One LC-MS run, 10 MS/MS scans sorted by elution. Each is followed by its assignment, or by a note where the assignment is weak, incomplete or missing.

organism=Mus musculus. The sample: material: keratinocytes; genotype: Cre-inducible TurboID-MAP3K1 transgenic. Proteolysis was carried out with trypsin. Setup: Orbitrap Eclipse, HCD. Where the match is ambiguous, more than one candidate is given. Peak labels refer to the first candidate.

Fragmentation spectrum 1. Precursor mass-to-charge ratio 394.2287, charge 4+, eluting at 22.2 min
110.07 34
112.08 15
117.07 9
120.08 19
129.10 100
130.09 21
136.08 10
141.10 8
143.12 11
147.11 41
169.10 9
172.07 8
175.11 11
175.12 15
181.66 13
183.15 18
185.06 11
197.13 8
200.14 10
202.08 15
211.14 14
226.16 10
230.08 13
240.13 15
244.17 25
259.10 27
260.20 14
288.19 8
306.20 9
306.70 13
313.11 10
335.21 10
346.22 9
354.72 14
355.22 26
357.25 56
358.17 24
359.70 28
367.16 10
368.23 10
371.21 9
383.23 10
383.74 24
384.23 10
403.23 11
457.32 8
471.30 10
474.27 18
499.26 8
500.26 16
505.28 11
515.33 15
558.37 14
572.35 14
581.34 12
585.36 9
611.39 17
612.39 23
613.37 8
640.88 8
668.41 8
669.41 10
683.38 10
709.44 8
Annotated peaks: 147.11 [y1], 244.17 [y2], 471.30 [y4], 572.35 [y5], 640.88 [y11^2+], 130.09 [y1-NH3], 226.16 [y2-H2O], 683.38 [y6-NH3], 129.10 [a2], 110.07 [imm. H]
Putative IDs:
1) GVHLRPVN[Deamidated]QTARPK (60%)
2) GVHLRPVNQ[Deamidated]TARPK (15%)

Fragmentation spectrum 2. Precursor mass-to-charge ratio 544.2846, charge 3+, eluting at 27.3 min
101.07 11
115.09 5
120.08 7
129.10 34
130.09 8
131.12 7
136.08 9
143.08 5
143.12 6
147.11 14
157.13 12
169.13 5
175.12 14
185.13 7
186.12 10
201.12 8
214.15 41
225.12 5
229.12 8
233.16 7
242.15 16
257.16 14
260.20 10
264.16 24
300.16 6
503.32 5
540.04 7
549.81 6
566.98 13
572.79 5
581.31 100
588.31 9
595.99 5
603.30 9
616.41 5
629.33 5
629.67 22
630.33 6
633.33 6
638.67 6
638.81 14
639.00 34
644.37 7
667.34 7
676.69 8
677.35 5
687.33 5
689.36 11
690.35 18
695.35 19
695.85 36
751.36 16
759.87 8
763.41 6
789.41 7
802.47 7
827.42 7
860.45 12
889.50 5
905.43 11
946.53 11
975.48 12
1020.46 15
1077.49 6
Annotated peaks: nothing assigned
Putative IDs: no confident match

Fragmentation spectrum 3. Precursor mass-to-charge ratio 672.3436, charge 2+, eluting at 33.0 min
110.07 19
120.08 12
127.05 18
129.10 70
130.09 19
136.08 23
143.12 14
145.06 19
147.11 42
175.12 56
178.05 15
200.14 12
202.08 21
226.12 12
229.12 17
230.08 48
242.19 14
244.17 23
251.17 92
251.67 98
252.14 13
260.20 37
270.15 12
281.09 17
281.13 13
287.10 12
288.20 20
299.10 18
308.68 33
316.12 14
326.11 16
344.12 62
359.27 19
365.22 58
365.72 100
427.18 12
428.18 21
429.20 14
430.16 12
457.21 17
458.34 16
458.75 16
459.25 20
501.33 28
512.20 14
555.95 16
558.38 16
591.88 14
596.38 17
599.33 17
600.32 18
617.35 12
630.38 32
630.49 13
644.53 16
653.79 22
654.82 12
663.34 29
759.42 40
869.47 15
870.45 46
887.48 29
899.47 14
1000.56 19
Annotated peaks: 147.11 [y1], 260.20 [y2], 359.27 [y3], 458.34 [y4], 630.38 [y6], 759.42 [y7], 887.48 [y8], 1000.56 [y9], 230.08 [b2], 344.12 [b3], 457.21 [b4], 129.10 [y1-H2O], 130.09 [y1-NH3], 242.19 [y2-H2O], 869.47 [y8-H2O], 870.45 [y8-NH3], 326.11 [b3-H2O], 145.06 [a1], 202.08 [a2], 429.20 [a4], 663.34 [precursor-H2O^2+], 430.16 [internal-QEGD]
Putative IDs:
1) [Carbamidomethyl]-DGNIQEGDVVLK (60%)
2) D[Carbamidomethyl]GNIQEGDVVLK (15%)

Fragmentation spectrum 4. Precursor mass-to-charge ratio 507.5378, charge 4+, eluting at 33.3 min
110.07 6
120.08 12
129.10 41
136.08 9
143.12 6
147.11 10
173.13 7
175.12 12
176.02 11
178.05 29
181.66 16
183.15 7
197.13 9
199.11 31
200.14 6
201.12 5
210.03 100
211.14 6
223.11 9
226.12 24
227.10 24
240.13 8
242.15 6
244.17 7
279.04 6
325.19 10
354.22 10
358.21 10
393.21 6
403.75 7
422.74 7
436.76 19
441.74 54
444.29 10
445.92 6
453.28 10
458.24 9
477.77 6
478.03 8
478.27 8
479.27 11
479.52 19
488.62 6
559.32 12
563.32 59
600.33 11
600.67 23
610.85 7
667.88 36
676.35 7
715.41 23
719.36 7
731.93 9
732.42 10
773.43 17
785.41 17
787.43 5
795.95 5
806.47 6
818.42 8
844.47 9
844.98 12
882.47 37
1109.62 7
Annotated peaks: 175.12 [y1], 559.32 [y4], 785.41 [y6], 393.21 [y6^2+], 882.47 [y7], 441.74 [y7^2+], 1109.62 [y9], 667.88 [y11^2+], 731.93 [y12^2+], 795.95 [y13^2+], 844.47 [y14^2+], 563.32 [y14^3+], 422.74 [y14^4+], 479.27 [y16^4+], 211.14 [b2], 787.43 [y13-NH3^2+], 773.43 [b7-NH3], 183.15 [a2], 325.19 [internal-PQV], 354.22 [internal-PQK], 453.28 [internal-KPQV], 479.52 [y16^4+ isotope], 844.98 [y14^2+ isotope]
Putative IDs:
1) LPEPQKPQVKPPED[Carbamidomethyl]IVR (45%)
2) LPEPQKPQVKPPE[Carbamidomethyl]DIVR (5%)

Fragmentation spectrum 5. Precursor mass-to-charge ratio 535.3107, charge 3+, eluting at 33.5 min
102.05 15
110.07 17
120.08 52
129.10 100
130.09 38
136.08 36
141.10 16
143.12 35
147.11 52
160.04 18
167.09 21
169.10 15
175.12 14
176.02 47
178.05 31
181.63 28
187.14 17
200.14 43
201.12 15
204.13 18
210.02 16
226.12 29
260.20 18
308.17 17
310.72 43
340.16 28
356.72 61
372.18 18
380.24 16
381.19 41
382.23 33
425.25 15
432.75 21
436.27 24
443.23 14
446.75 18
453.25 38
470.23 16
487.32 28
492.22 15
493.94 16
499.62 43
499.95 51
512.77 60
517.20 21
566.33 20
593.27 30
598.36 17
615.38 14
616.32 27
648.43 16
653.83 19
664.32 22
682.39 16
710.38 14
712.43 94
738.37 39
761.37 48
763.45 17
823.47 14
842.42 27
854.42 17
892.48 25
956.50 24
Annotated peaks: 147.11 [y1], 260.20 [y2], 187.14 [y3^2+], 487.32 [y4], 615.38 [y5], 712.43 [y6], 356.72 [y6^2+], 956.50 [y8], 436.27 [b3], 763.45 [b6], 382.23 [b6^2+], 892.48 [b7], 446.75 [b7^2+], 616.32 [b10^2+], 129.10 [y1-H2O], 130.09 [y1-NH3], 598.36 [y5-NH3], 823.47 [y7-H2O], 340.16 [internal-PQN], 453.25 [internal-PQNL], 566.33 [internal-PQNLI], 102.05 [imm. E], 110.07 [imm. H]
Putative IDs:
1) LKH[Carbamidomethyl]LVDEPQNLIK (45%)
2) [Carbamidomethyl]-LKHLVDEPQNLIK (15%)
3) LK[Carbamidomethyl]HLVDEPQNLIK (10%)

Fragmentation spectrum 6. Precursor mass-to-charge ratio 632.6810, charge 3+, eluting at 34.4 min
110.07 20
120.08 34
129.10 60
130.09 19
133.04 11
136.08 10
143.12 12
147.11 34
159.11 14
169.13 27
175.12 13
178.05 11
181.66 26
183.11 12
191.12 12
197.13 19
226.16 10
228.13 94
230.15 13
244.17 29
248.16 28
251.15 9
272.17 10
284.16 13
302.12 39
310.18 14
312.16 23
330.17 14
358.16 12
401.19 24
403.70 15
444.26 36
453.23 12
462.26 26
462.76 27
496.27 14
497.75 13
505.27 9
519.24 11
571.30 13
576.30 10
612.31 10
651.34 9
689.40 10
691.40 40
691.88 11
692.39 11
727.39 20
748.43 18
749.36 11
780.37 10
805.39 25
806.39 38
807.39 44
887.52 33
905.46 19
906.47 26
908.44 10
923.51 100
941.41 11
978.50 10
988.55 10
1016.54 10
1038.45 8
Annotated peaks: 147.11 [y1], 248.16 [y2], 691.40 [y6], 887.52 [y8], 444.26 [y8^2+], 691.88 [y12^2+], 748.43 [y13^2+], 302.12 [b2], 401.19 [b3], 651.34 [b5], 780.37 [b6], 505.27 [b8^2+], 129.10 [y1-H2O], 130.09 [y1-NH3], 230.15 [y2-H2O], 284.16 [internal-PVS], 110.07 [imm. H], 133.04 [imm. C(cam)]
Putative IDs:
1) [Formyl]-LC[Carbamidomethyl]VLHEKTPVSEKVTK (90%)
Elemental formula: C83H142N22O26S; Bonds covered: 9 of 15

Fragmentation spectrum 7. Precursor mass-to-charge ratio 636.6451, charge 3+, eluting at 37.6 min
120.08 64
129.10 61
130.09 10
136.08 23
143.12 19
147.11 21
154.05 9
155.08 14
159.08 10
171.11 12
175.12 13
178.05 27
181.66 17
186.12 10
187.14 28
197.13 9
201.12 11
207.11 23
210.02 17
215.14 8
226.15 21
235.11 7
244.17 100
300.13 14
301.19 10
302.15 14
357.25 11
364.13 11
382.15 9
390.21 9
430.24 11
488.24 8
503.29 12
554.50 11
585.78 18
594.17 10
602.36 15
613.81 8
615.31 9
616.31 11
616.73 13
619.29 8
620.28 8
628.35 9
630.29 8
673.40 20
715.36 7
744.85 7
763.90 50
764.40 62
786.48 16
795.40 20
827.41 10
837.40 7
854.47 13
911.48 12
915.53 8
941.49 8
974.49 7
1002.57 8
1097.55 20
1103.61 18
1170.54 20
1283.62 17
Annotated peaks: 147.11 [y1], 244.17 [y2], 357.25 [y3], 854.47 [y7], 911.48 [y8], 1097.55 [y10], 715.36 [y13^2+], 763.90 [y14^2+], 837.40 [y15^2+], 235.11 [b2], 382.15 [b3], 129.10 [y1-H2O], 130.09 [y1-NH3], 226.15 [y2-H2O], 364.13 [b3-H2O], 619.29 [b6-CH4SO], 207.11 [a2], 615.31 [precursor-CH4SO^3+], 302.15 [internal-PGF], 430.24 [internal-PGFK], 616.31 [internal-PGFKGE], 120.08 [imm. F], 764.40 [y14^2+ isotope]
Putative IDs:
1) FSM[Oxidation]PGFKGEGPE[Carbamidomethyl]VDIPK (40%)
2) FSM[Oxidation]PGFKGEGPEVD[Carbamidomethyl]IPK (30%)

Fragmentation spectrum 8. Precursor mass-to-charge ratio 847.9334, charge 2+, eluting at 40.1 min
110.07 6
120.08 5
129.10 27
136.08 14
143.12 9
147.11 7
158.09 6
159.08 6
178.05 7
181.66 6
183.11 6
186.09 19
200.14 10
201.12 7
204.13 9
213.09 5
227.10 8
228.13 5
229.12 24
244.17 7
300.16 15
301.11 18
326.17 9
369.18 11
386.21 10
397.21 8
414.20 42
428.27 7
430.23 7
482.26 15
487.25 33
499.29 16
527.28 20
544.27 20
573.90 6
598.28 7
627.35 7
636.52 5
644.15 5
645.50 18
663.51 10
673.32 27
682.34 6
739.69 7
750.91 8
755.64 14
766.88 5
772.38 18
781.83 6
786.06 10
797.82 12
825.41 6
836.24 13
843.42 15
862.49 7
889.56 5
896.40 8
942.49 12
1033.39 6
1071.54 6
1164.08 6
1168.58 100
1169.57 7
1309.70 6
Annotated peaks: 147.11 [y1], 204.13 [y2], 487.25 [y4], 544.27 [y5], 673.32 [y6], 772.38 [y7], 843.42 [y8], 942.49 [y9], 1071.54 [y10], 1168.58 [y11], 229.12 [b2], 300.16 [b3], 414.20 [b4], 527.28 [b5], 129.10 [y1-H2O], 825.41 [y8-H2O], 201.12 [a2], 386.21 [a4], 499.29 [a5], 158.09 [internal-AN-CO], 186.09 [internal-AN], 200.14 [internal-NI-CO], 227.10 [internal-PE], 228.13 [internal-NI], 301.11 [internal-DAN], 326.17 [internal-PEV], 397.21 [internal-PEVA]
Putative IDs:
1) LDANIPEVAVEGPE[Carbamidomethyl]GK (45%)
2) LDANIPEVAVE[Carbamidomethyl]GPEGK (25%)

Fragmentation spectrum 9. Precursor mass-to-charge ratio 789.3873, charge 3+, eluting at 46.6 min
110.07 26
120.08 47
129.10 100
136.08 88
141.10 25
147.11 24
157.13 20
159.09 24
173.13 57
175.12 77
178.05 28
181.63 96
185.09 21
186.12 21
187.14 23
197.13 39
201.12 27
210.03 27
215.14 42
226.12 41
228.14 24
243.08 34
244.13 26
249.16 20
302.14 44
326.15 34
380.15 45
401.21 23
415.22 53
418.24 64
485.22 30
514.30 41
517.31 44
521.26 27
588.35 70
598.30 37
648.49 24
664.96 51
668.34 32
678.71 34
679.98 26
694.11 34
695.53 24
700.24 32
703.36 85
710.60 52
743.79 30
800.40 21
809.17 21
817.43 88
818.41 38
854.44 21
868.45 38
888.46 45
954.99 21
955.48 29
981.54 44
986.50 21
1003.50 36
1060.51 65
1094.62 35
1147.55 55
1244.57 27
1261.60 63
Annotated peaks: 175.12 [y1], 418.24 [y4], 517.31 [y5], 588.35 [y6], 703.36 [y7], 817.43 [y8], 888.46 [y9], 1003.50 [y10], 1060.51 [y11], 1147.55 [y12], 1261.60 [y13], 215.14 [b2], 415.22 [b4], 514.30 [b5], 401.21 [y4-NH3], 800.40 [y8-NH3], 1244.57 [y13-NH3], 197.13 [b2-H2O], 187.14 [a2], 226.12 [internal-VSG-H2O], 244.13 [internal-VSG], 302.14 [internal-TEA], 380.15 [internal-TDY], 136.08 [imm. Y]
Putative IDs:
1) LTEAVVTDYLNSGN[Deamidated]ANDAVSGVR (98%)
Elemental formula: C99H160N28O39; Bonds covered: 14 of 22

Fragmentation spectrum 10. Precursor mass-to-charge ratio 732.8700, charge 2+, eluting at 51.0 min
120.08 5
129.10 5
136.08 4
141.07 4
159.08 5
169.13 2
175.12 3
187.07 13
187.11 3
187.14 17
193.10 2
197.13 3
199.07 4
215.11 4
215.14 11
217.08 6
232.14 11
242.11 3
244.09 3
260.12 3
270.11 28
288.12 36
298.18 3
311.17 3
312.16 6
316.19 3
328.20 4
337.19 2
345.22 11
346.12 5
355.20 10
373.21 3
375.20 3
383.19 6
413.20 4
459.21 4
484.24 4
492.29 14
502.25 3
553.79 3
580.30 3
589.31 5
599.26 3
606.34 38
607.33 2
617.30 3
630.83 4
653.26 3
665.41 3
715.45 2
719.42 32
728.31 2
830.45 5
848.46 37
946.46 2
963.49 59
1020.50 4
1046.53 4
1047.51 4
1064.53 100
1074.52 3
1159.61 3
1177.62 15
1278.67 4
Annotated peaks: nothing assigned
Putative IDs: no confident match